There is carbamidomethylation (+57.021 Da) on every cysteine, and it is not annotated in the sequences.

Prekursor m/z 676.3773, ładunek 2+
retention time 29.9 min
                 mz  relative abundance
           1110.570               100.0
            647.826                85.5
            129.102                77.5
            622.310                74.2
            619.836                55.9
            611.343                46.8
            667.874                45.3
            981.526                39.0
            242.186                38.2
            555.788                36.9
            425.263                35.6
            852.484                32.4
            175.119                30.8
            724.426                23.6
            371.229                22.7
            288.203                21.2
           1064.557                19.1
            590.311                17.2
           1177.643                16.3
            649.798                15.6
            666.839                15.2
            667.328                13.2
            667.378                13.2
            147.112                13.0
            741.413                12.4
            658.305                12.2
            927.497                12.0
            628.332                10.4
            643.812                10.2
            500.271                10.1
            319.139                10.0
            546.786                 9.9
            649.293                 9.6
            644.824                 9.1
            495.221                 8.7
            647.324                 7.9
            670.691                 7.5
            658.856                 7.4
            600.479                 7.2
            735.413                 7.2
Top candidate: LKEEQIWHIR
Confidence: almost certain
Chemical formula: C62H98N18O16
Calculated mass: 1350.7408 Da
Error: -0.6 ppm
Backbone bonds with an ion: 9 of 9
Residues whose order the peaks leave open: none
Ions assigned:
| m/z | ion |
|---|---|
| 1110.57 | y8 |
| 619.84 | y9²⁺ |
| 611.34 | y4 |
| 981.53 | y7 |
| 242.19 | b2 |
| 555.79 | y8²⁺ |
| 425.26 | y3 |
| 852.48 | y6 |
| 175.12 | y1 |
| 724.43 | y5 |
| 371.23 | b3 |
| 288.20 | y2 |
| 1064.56 | b8 |
| 1177.64 | b9 |
| 667.38 | p-H2O²⁺ |
| 741.41 | b6 |
| 927.50 | b7 |
| 628.33 | b5 |
| 500.27 | b4 |
| 546.79 | y8-H2O²⁺ |

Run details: Peptides were fragmented with HCD. Material: synthetic peptides.